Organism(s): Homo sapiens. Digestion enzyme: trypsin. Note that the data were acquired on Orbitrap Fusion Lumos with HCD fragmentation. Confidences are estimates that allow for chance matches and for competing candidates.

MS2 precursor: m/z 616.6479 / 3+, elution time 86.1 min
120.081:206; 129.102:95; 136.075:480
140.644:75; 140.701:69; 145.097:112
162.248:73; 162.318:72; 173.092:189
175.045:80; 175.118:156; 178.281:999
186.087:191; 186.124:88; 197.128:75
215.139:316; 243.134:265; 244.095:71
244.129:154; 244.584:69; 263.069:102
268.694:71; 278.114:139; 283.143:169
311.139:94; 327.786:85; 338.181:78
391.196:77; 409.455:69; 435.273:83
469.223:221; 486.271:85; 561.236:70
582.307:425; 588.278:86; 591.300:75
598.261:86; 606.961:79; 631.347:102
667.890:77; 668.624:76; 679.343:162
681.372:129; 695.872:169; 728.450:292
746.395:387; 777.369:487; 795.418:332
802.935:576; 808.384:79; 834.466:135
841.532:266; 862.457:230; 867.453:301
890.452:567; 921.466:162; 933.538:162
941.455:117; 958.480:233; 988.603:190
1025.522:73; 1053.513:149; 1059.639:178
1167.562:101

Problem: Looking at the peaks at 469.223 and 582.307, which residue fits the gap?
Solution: The observed gap, 113.084, agrees with the residue mass of leucine or isoleucine (L/I), 113.084.

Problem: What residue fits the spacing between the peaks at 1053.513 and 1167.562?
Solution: Subtraction gives 114.049, which matches the residue mass of asparagine (N) (114.043).

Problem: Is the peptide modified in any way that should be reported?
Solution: No reportable modification.

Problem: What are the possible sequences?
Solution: RFTWEGLYNVLMYR (99%)

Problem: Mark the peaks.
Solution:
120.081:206 imm. F; 129.102:95 none; 136.075:480 imm. Y
140.644:75 none; 140.701:69 none; 145.097:112 none
162.248:73 none; 162.318:72 none; 173.092:189 none
175.045:80 none; 175.118:156 y1+; 178.281:999 none
186.087:191 none; 186.124:88 none; 197.128:75 none
215.139:316 none; 243.134:265 none; 244.095:71 none
244.129:154 none; 244.584:69 none; 263.069:102 none
268.694:71 none; 278.114:139 none; 283.143:169 y4-NH3++
311.139:94 none; 327.786:85 none; 338.181:78 y2+
391.196:77 internal LYN; 409.455:69 none; 435.273:83 none
469.223:221 y3+; 486.271:85 none; 561.236:70 none
582.307:425 y4+; 588.278:86 none; 591.300:75 b4+
598.261:86 none; 606.961:79 none; 631.347:102 none
667.890:77 none; 668.624:76 none; 679.343:162 none
681.372:129 y5+; 695.872:169 none; 728.450:292 none
746.395:387 none; 777.369:487 b6+; 795.418:332 y6+
802.935:576 none; 808.384:79 none; 834.466:135 none
841.532:266 none; 862.457:230 a7+; 867.453:301 none
890.452:567 b7+; 921.466:162 none; 933.538:162 none
941.455:117 y7-NH3+; 958.480:233 y7+; 988.603:190 none
1025.522:73 a8+; 1053.513:149 b8+; 1059.639:178 none
1167.562:101 b9+